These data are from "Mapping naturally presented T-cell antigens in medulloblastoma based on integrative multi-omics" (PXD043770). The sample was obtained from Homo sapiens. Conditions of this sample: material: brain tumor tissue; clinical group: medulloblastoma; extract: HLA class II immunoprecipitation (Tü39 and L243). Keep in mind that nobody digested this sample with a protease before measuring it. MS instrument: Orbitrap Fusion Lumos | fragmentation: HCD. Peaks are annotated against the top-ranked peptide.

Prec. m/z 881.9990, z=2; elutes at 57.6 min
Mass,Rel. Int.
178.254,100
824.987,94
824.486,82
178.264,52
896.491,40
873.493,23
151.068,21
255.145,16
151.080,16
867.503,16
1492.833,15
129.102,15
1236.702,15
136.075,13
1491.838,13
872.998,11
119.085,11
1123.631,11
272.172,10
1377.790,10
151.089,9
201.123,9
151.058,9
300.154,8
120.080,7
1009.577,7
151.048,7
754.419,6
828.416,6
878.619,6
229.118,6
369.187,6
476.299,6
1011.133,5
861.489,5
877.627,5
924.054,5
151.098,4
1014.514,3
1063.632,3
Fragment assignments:
  272.172 y(2)
  896.491 y(8)
  1009.577 y(9)
  1123.631 y(10)
  1236.702 y(11)
  824.486 y(15)^2
  229.118 b(2)
  300.154 b(3)
  754.419 b(7)
  867.503 b(8)
  1063.632 b(10)
  1377.790 b(13)
  1491.838 b(14)
  255.145 y(2)-NH3
  369.187 y(3)-NH3
  201.123 a(2)
  872.998 prec-H2O^2
  873.493 prec-NH3^2
  824.987 y(15)^2+i
  1492.833 b(14)+i
Candidate: DIAARLNIPVSQVNPR (0.99)
Bond coverage: 10 of 15